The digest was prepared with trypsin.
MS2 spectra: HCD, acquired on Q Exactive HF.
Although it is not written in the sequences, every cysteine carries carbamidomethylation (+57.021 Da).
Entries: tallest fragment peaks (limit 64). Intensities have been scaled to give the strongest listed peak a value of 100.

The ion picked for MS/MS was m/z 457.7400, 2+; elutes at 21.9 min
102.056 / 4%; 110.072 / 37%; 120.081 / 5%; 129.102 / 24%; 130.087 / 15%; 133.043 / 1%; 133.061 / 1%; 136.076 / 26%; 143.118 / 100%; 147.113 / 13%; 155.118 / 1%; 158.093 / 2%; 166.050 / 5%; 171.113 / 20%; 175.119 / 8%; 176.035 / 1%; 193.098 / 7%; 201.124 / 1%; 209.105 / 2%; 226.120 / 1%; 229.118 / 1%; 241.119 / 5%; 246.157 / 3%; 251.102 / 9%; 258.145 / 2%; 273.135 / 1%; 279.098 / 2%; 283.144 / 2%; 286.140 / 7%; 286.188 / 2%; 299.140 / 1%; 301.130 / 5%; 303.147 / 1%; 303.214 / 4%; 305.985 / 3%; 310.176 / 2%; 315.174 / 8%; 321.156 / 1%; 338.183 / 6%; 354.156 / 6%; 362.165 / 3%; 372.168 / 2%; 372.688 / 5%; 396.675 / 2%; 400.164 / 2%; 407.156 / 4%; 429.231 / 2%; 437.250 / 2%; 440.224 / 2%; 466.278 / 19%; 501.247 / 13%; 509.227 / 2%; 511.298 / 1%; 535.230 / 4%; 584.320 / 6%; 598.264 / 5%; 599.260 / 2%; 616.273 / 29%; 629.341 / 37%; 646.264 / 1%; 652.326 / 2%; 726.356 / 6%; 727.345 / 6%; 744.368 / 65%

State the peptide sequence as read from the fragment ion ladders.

The 2+ precursor at m/z 457.7400 corresponds to a neutral mass of 913.465 Da.

y ions read from the C-terminal end; the starting point is water plus a proton (19.018):
y1 147.113: +128.095 = K
y2 303.214: +156.101 = R
y3 466.278: +163.064 = Y
y4 629.341: +163.063 = Y
y5 744.368: +115.027 = D
Mass difference, last y ion to MH+: 170.10 = a gap, perhaps A + V, or G + L/I

The b series goes from the N-terminus, and its starting value is a proton (1.007):
b2 171.113: +170.106 = a gap, perhaps A + V, or G + L/I
b3 286.140: +115.027 = D

Result: [gap 170.106]DYYRK, incomplete where a mass is shown.

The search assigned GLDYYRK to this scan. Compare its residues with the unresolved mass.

170.106 = GL (calculated 170.106)
The peptide's calculated mass is 913.466 Da.

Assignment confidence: 0.99
Fragment assignments:
129.102  y1-H2O
130.087  y1-NH3
136.076  imm. Y
143.118  a2
147.113  y1
171.113  b2
201.124  int(LD-CO)
229.118  int(LD)
251.102  int(DY-CO)
258.145  a3
279.098  int(DY)
286.140  b3
286.188  y2-NH3
303.214  y2
315.174  y4++
372.688  y5++
429.231  y6++
466.278  y3
598.264  int(DYYR)
629.341  y4
726.356  y5-H2O
727.345  y5-NH3
744.368  y5